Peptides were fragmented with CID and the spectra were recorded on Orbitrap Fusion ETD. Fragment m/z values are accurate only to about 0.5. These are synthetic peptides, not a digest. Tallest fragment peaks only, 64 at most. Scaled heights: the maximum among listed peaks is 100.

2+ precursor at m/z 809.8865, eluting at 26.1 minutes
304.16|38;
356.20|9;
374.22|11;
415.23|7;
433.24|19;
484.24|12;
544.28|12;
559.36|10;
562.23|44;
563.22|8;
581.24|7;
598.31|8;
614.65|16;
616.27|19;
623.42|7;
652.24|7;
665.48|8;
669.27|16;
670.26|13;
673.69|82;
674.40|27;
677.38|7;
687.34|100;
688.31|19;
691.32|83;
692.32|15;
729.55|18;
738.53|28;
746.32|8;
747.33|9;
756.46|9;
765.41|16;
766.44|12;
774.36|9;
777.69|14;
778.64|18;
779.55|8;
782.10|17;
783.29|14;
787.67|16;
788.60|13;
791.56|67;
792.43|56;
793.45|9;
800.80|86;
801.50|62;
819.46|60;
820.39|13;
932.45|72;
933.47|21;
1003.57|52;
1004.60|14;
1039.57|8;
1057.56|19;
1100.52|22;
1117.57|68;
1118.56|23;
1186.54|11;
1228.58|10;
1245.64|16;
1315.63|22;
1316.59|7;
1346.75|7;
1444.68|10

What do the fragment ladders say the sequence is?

The precursor at m/z 809.8865 with charge 2+ has a neutral mass of 1617.758 Da.

y ladder from the C-terminus, baseline water + proton = 19.018:
y2 304.16: +285.14 = a mass that would fit E + R, or V + W
y3 433.24: +129.08 = E
y4 562.23: +128.99 = E
y5 691.32: +129.09 = E
y6 819.46: +128.14 = K/Q
y7 932.45: +112.99 = L/I
y8 1003.57: +71.12 = A
y9 1117.57: +114.00 = N
y10 1245.64: +128.07 = K/Q
y11 1346.75: +101.11 = T
Remainder from the last y ion to MH+: 272.02 = an unassigned stretch

b series | from N-terminus | start H+ (1.007):
b 374.22: +373.21 = an unassigned stretch
b 616.27: +242.05 = a mass that would fit E + L/I, or K/Q + N
b 687.34: +71.07 = A
b 1057.56: +370.22 = an unassigned stretch
b 1186.54: +128.98 = E
b 1315.63: +129.09 = E
b 1444.68: +129.05 = E
Interval from the last b ion to the full peptide (MH+ less H2O): 156.08 = R

The steps fix <gap 272.02>T(K/Q)NAL(K/Q)EEEER, where a mass stands for residues that they leave open. L is written for L/I.

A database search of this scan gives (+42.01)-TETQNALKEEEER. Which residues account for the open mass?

The gap of 272.02 is (+42.01)-TE, calculated 272.101.
The peptide's calculated mass is 1617.748 Da.

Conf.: high
Identified fragments: y2 304.16; b3-H2O 356.20; b3 374.22; y3-H2O 415.23; y3 433.24; b4-H2O 484.24; y4-H2O 544.28; y9++ 559.36; y4 562.23; y4 13C 563.22; b5-H2O 598.31; b5 616.27; y10++ 623.42; b6-H2O 669.27; y11++ 673.69; b6 687.34; b6 13C 688.31; y5 691.32; y5 13C 692.32; y12-H2O++ 729.55; y12++ 738.53; prec-H2O++ 800.80; y6 819.46; y6 13C 820.39; y7 932.45; y7 13C 933.47; y8 1003.57; y8 13C 1004.60; b9-H2O 1039.57; b9 1057.56; y9-NH3 1100.52; y9 1117.57; y9 13C 1118.56; b10 1186.54; y10-NH3 1228.58; y10 1245.64; b11 1315.63; b11 13C 1316.59; y11 1346.75; b12 1444.68